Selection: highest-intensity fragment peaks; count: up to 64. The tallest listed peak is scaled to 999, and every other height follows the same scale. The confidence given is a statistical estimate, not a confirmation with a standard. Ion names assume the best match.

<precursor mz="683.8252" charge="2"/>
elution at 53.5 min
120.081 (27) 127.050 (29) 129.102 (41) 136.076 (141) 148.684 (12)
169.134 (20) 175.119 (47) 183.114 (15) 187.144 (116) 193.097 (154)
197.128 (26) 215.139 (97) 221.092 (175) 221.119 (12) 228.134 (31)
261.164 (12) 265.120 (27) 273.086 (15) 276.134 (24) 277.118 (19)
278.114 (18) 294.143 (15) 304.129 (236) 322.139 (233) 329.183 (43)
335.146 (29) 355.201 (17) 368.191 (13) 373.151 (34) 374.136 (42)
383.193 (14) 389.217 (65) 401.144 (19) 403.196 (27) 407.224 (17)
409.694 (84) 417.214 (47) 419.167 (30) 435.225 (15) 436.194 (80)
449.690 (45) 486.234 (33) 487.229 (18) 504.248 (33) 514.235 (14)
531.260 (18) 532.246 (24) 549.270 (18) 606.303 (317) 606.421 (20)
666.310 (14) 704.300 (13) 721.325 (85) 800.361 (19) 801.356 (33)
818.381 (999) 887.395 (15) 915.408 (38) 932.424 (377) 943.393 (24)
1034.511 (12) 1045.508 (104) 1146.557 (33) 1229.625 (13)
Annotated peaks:
136.076 → imm. Y
175.119 → y1
187.144 → int. TL-CO
193.097 → a2
197.128 → int. TL-H2O
215.139 → int. TL
221.092 → b2
228.134 → int. LN
265.120 → int. YT
294.143 → a3
304.129 → b3-H2O
322.139 → b3
329.183 → int. TLN
409.694 → y7²⁺
417.214 → b4-H2O
435.225 → b4
531.260 → b5-H2O
549.270 → b5
606.303 → y5
704.300 → y6-NH3
721.325 → y6
801.356 → y7-NH3
818.381 → y7
932.424 → y8
1045.508 → y9
1146.557 → y10
Peptide candidates:
1. GYTLNPDNITCR - firm
Formula: C57H91N17O20S | Mass error: +0.8 ppm | Explained intensity: 79% | Cleavages seen: 7 of 11 | Order taken from the database: G1-Y2, N8-C11

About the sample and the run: The protein sample was treated with trypsin for digestion. Source instrument: Q Exactive HF.